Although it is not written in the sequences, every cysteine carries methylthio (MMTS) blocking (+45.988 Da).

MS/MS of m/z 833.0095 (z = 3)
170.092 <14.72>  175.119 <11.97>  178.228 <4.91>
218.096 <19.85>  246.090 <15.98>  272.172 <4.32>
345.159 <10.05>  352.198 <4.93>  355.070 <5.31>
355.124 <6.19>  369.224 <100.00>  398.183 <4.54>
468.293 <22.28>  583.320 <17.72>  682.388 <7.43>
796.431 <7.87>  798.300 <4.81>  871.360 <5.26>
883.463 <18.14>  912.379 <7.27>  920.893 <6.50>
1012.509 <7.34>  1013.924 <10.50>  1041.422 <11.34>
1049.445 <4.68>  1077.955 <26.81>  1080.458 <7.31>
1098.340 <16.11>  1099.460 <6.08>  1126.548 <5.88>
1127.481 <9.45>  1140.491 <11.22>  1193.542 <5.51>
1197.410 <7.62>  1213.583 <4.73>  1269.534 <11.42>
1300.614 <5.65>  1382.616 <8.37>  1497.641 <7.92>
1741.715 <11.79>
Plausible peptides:
1. NPWSDS[+79.9663]ESDVSSNESNVDVPPR [0.50]
2. NPWS[+79.9663]DSESDVSSNESNVDVPPR [0.30]
3. NPWSDSES[+79.9663]DVSSNESNVDVPPR [0.15]
Same sequence; the site is what is uncertain.
Precursor neutral mass: 2496.007 Da
Peak assignments for the leading candidate:
170.092 <14.72> [?]  175.119 <11.97> [y1]  178.228 <4.91> [?]
218.096 <19.85> [?]  246.090 <15.98> [?]  272.172 <4.32> [y2]
345.159 <10.05> [?]  352.198 <4.93> [y3-NH3]  355.070 <5.31> [?]
355.124 <6.19> [?]  369.224 <100.00> [y3]  398.183 <4.54> [b3]
468.293 <22.28> [y4]  583.320 <17.72> [y5]  682.388 <7.43> [y6]
796.431 <7.87> [y7]  798.300 <4.81> [b7-H3PO4]  871.360 <5.26> [?]
883.463 <18.14> [y8]  912.379 <7.27> [?]  920.893 <6.50> [?]
1012.509 <7.34> [y9]  1013.924 <10.50> [?]  1041.422 <11.34> [y19-H2O 2+]
1049.445 <4.68> [?]  1077.955 <26.81> [?]  1080.458 <7.31> [?]
1098.340 <16.11> [b9]  1099.460 <6.08> [?]  1126.548 <5.88> [y10]
1127.481 <9.45> [?]  1140.491 <11.22> [?]  1193.542 <5.51> [?]
1197.410 <7.62> [b10]  1213.583 <4.73> [y11]  1269.534 <11.42> [?]
1300.614 <5.65> [y12]  1382.616 <8.37> [?]  1497.641 <7.92> [?]
1741.715 <11.79> [?]

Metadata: Sampled organism(s): Mus musculus. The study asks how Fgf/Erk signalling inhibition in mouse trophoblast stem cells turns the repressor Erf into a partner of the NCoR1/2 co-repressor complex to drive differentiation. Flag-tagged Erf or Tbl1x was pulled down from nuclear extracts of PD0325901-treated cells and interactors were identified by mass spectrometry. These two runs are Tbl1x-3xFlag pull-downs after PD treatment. Conditions of this sample: strain: TSGFP trophoblast stem cell line; material: trophoblast stem cells; genotype: Tbl1x-3xFlag overexpression; treatment: PD0325901; dose: 3 µM; extract: anti-FLAG co-immunoprecipitation of nuclear extract, on-bead digest; method: Orbitrap Fusion Lumos. The proteins underwent trypsin digestion. Spectra were acquired by HCD fragmentation.